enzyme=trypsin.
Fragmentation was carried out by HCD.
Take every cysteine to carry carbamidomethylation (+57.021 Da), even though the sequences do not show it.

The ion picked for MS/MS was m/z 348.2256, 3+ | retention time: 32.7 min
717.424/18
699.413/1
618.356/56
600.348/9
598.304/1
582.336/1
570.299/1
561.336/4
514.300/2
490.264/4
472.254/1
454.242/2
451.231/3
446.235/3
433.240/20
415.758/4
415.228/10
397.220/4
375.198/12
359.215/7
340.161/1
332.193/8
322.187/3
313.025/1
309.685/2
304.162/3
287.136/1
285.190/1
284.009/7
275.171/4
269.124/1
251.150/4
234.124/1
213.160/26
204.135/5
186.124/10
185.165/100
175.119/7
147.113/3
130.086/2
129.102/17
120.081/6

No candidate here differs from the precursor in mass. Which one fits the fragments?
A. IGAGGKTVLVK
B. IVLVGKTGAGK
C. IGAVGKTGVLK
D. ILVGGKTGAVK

B, i.e. IVLVGKTGAGK. Ion types: b and y; matched: 1 for A, 12 for B, 1 for C and 3 for D.

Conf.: 99%
What each peak is: y1-18 (129.102); y1-17 (130.086); y1 (147.113); a2 (185.165); y2-18 (186.124); y2 (204.135); b2 (213.160); y3 (275.171); int VGK (285.190); int TGAG (287.136); y7^2 (309.685); y4 (332.193); y8^2 (359.215); y5-18 (415.228); y9^2 (415.758); y5 (433.240); y6 (561.336); y7-18 (600.348); y7 (618.356); y8-18 (699.413); y8 (717.424)